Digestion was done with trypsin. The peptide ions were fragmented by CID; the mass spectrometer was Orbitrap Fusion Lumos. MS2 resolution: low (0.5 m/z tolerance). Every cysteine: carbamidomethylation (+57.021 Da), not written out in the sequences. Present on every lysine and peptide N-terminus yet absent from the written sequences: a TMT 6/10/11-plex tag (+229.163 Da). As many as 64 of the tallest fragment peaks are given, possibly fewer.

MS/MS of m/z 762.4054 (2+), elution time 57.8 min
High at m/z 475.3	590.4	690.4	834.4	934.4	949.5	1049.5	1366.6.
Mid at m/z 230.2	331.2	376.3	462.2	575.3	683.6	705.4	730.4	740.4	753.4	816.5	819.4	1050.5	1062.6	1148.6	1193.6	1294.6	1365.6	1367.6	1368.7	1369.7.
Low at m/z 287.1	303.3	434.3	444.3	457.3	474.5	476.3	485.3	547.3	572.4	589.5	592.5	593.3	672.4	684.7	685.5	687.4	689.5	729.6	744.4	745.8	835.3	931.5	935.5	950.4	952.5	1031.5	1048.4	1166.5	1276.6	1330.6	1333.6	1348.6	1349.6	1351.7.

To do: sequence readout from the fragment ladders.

The precursor, m/z 762.4054 with charge state 2+, has neutral mass 1522.796 Da.

Stepping through the y ions from the C-terminus, beginning from water plus a proton (19.018):
y1 376.3: +357.3 = K(+229.16)
y2 475.3: +99.0 = V
y3 590.4: +115.1 = D
y4 705.4: +115.0 = D
y5 834.4: +129.0 = E
y6 949.5: +115.1 = D
y7 1062.6: +113.1 = L/I
y8 1193.6: +131.0 = M
End of the y ladder to MH+: 330.2 = T with the terminal +229.16

From a start of one proton (1.007), the b ions read from the N-terminal end:
b1 331.2: +330.2 = T with the terminal +229.16
b2 462.2: +131.0 = M
b3 575.3: +113.1 = L/I
b4 690.4: +115.1 = D
b5 819.4: +129.0 = E
b6 934.4: +115.0 = D
b7 1049.5: +115.1 = D
b8 1148.6: +99.1 = V
How far from the last b ion to MH+ minus water? 357.2 = K(+229.16)

Calculated mass 1522.795 Da; matched peptide TMLDEDDVK. Note that the steps do not separate L from I.

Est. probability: 99%
Labelled peaks:
b7 1049.5
y2 475.3
b4 690.4
b6 934.4
y5 834.4
y3 590.4
y6 949.5
precursor-H2O++ 753.4
y8 1193.6
b8 1148.6
y1 376.3
y7 1062.6
b2 462.2
b3 575.3
y4 705.4
b5 819.4
b1 331.2
y5-H2O 816.5
b7 M+1 1050.5
a3 547.3
y5 M+1 835.3
b7-H2O 1031.5
a1 303.3
a2 434.3
b2-H2O 444.3
b6 M+1 935.5
y2 M+1 476.3
y6-H2O 931.5
y6 M+1 950.4
y4-H2O 687.4
b4-H2O 672.4